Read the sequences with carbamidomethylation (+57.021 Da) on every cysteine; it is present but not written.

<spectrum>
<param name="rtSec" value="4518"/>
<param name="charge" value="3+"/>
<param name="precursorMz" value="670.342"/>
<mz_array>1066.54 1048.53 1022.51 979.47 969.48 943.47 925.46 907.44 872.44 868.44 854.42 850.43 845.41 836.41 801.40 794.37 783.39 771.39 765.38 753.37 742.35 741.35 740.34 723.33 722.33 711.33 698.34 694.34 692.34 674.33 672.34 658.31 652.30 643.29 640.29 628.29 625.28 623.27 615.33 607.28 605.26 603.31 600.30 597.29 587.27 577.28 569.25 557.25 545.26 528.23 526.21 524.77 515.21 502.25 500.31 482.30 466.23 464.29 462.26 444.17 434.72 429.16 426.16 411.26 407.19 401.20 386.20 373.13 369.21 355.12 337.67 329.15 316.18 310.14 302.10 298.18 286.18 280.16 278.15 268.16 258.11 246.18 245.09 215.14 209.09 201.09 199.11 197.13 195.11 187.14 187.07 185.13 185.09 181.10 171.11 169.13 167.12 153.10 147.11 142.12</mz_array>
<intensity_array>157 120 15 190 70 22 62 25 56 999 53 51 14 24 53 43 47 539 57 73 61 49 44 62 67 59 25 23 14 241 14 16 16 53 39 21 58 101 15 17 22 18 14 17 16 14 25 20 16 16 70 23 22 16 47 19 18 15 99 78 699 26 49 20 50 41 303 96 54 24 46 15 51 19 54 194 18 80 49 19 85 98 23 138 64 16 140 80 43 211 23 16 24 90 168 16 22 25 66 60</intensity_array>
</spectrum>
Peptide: LTTLAN(deam)GEAAPTPPPDSEVK
Match probability: 98%
Molecular formula: C87H141N21O33; Theoretical neutral mass: 2008.0001 Da; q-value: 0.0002; From protein: ATP-dependent RNA helicase DDX18 (Ddx18, Q8K363); Measured neutral mass: 2008.004 Da
Ions assigned: [(147.11, "y1"), (167.12, "internal-PP-CO"), (171.11, "internal-PT-CO"), (181.10, "internal-PT-H2O"), (185.13, "internal-LA"), (187.07, "internal-AN(deam)"), (187.14, "a2"), (195.11, "internal-PP"), (197.13, "b2-H2O"), (199.11, "internal-PT"), (201.09, "internal-EA"), (215.14, "b2"), (246.18, "y2"), (258.11, "internal-GEA"), (268.16, "internal-TLA-H2O"), (286.18, "internal-TLA"), (298.18, "b3-H2O"), (302.10, "internal-N(deam)GE"), (310.14, "internal-PPD"), (316.18, "b3"), (329.15, "internal-GEAA"), (337.67, "y6^2+"), (373.13, "internal-AN(deam)GE"), (386.20, "y7^2+"), (401.20, "internal-TLAN(deam)"), (407.19, "internal-PPPD"), (411.26, "b4-H2O"), (429.16, "internal-PDSE"), (434.72, "y8^2+"), (462.26, "y4"), (482.30, "b5-H2O"), (500.31, "b5"), (524.77, "y10-H2O^2+"), (526.21, "internal-PPDSE"), (528.23, "internal-PDSEV"), (577.28, "y5"), (615.33, "b6"), (623.27, "internal-PPPDSE"), (625.28, "internal-PPDSEV"), (674.33, "y6"), (753.37, "y7-H2O"), (771.39, "y7"), (783.39, "b8-H2O"), (801.40, "b8"), (850.43, "y8-H2O"), (854.42, "b9-H2O"), (868.44, "y8"), (872.44, "b9"), (925.46, "b10-H2O"), (943.47, "b10"), (969.48, "y9"), (1022.51, "b11-H2O"), (1048.53, "y10-H2O"), (1066.54, "y10")]

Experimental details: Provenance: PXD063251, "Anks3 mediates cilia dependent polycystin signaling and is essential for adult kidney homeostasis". In terms of species, the sample is from Mus musculus. Sample conditions: strain: Pkd1 flox/flox; Pax8rtTA; TetOCre; material: primary kidney cell culture; extract: anti-Anks3 immunoprecipitate, 75 kDa gel band. The digesting enzyme was trypsin. The spectra were recorded on Q Exactive Plus.